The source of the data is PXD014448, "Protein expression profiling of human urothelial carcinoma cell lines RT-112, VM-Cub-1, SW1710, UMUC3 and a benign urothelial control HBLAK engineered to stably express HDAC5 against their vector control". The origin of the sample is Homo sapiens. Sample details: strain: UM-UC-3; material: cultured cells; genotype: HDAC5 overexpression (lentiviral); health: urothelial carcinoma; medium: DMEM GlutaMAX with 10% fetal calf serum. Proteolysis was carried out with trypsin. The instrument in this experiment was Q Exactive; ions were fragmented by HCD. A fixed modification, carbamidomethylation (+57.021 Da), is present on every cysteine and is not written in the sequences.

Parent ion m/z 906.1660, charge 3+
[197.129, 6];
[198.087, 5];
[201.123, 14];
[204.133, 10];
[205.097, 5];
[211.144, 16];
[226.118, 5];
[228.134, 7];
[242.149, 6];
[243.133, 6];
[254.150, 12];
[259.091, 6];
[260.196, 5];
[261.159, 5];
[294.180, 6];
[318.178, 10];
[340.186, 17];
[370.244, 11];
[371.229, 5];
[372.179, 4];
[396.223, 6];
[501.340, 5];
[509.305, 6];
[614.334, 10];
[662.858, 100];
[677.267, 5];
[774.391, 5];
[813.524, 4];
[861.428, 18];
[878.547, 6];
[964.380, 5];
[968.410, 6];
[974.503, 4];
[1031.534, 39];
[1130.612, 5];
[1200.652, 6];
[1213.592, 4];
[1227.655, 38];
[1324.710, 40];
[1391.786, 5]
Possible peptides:
* LKQPIGQIPLESSPPVGLSIEEVER isolated at M+1, probability 0.90
PTMs: none
Formula: C121H203N31O39
Matched intensity: 83%
Bond coverage: 9 of 24
Protein: Protocadherin Fat 4 (FAT4, Q6V0I7)
Protein's organism: Homo sapiens
Precursor neutral mass: 2715.476 Da (M+1 peak)
Labelled peaks: 774.39 [y6]; 861.43 [y7]; 974.50 [y8]; 1031.53 [y9]; 1130.61 [y10]; 1227.66 [y11]; 614.33 [y11²⁺]; 1324.71 [y12]; 662.86 [y12²⁺]; 370.24 [b3]; 878.55 [b8]; 1391.79 [b13]; 197.13 [PV internal]; 201.12 [LS internal]; 211.14 [PI internal]; 226.12 [QP internal]; 242.15 [QI internal]; 243.13 [LE internal]; 254.15 [PVG internal]; 259.09 [EE internal]; 294.18 [PPV internal]; 340.19 [PLE internal]; 371.23 [GLSI internal]; 372.18 [IEE internal]; 396.22 [QPIG internal]; 509.31 [PIGQI internal]